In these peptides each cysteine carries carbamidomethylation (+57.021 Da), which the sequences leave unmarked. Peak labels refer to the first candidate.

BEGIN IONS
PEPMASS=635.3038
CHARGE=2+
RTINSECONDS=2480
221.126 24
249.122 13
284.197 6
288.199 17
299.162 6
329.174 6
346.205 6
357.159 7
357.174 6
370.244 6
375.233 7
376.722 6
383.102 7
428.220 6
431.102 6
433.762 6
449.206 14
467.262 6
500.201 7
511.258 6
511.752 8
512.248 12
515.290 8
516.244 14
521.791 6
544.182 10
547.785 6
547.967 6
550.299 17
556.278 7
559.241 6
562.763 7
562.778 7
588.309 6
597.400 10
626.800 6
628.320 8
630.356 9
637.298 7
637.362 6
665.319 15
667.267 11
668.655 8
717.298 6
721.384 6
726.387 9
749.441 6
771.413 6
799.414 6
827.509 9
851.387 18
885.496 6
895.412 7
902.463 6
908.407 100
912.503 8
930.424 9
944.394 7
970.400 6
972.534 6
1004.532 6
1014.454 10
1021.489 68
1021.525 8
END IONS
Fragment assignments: 221.126 is a2, 249.122 is b2, 288.199 is y2, 357.174 is internal LGGE, 511.258 is y9^2, 550.299 is y4, 626.800 is prec-NH3^2, 665.319 is y5, 851.387 is y7, 908.407 is y8, 1021.489 is y9
Candidates:
#1 TFLGGEDFDLR (prob. 99%)
Formula: C57H84N14O19
Calculated mass: 1268.6037 Da
Matched intensity: 43%
Bonds covered: 6 of 10
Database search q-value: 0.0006
Species: Caulobacter vibrioides
Specificity: one end was not made by the enzyme
Order not shown by the fragments: T1-F2, G5-E6, F8-D9, L10-R11

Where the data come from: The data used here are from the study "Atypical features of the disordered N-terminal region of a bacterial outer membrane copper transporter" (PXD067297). The sample derives from Caulobacter vibrioides NA1000. Caulobacter vibrioides strains with mutated or truncated PcoB (outer membrane copper transporter) and PcoA were compared by proteomics of periplasmic/outer membrane fractions. The study asks how the PcoB N-terminal domain affects PcoA and PcoB abundance and stability. Recorded for this sample: strain: NA1000; medium: PYE. Proteins were digested with trypsin. Instrument of acquisition: timsTOF Pro.